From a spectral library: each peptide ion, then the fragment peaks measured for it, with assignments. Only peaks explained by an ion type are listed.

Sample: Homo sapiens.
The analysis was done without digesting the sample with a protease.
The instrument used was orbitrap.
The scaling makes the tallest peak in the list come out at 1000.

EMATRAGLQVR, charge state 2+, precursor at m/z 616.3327
(112.09 12) [R-NH3 immonium];
(158.09 22) [y1-NH3];
(175.12 94) [y1];
(233.10 75) [a2];
(243.08 11) [b2-H2O];
(257.16 15) [y2-NH3];
(261.09 27) [b2];
(402.25 10) [y3];
(572.35 52) [y5];
(643.39 101) [y6];
(699.32 19) [b7-H2O];
(717.33 10) [b7];
(782.46 43) [y7-NH3];
(802.42 23) [a8];
(812.41 29) [b8-H2O];
(830.42 42) [b8];
(883.51 81) [y8-NH3];
(930.48 32) [a9];
(940.46 11) [b9-H2O];
(954.55 112) [y9-NH3];
(958.48 63) [b9];
(1029.55 84) [a10];
(1057.55 20) [b10];
(1085.59 15) [y10-NH3];
(1102.61 120) [y10];
(1231.66 1000) [parent]
How sure: 99%

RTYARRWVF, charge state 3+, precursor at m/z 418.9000
(120.08 1000) [F immonium];
(136.08 469) [Y immonium];
(159.09 390) [W immonium];
(166.09 301) [y1];
(258.16 62) [b2];
(421.22 127) [b3];
(451.23 53) [y3];
(492.26 43) [b4];
(631.33 49) [b5-NH3];
(648.36 37) [b5];
(787.44 688) [b6-NH3];
(804.46 166) [b6];
(973.51 303) [b7-NH3];
(980.51 88) [y7-NH3];
(997.54 100) [y7];
(1072.58 102) [b8-NH3];
(1081.56 80) [y8-NH3];
(1098.58 304) [y8]
How sure: 99%